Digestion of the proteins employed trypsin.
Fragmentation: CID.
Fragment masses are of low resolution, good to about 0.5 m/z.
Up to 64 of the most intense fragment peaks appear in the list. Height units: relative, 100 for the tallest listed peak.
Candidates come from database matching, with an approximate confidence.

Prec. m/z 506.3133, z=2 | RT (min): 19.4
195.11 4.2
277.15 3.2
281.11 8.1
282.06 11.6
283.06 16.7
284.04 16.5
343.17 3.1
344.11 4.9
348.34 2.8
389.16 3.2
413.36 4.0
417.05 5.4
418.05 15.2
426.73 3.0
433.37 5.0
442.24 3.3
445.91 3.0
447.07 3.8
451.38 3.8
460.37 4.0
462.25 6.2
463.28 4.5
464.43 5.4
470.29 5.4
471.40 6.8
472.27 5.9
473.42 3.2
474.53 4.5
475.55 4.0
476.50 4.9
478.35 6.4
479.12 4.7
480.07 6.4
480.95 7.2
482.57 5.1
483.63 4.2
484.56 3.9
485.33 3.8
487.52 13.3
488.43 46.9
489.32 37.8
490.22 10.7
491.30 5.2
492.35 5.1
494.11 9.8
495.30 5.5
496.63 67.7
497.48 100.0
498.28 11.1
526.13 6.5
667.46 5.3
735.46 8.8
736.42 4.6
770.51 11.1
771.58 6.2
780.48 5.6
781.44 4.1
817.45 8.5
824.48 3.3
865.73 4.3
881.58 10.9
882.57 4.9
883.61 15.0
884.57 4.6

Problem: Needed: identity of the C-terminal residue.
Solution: Lysine [K].

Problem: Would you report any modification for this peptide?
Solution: No, none.

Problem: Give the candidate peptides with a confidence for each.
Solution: KLEQPVVAK
Assignment confidence: high

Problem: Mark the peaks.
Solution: y7+ 770.51; y8+ 883.61; a3+ 343.17; precursor-H2O++ 497.48; y7+ isotope 771.58; y8+ isotope 884.57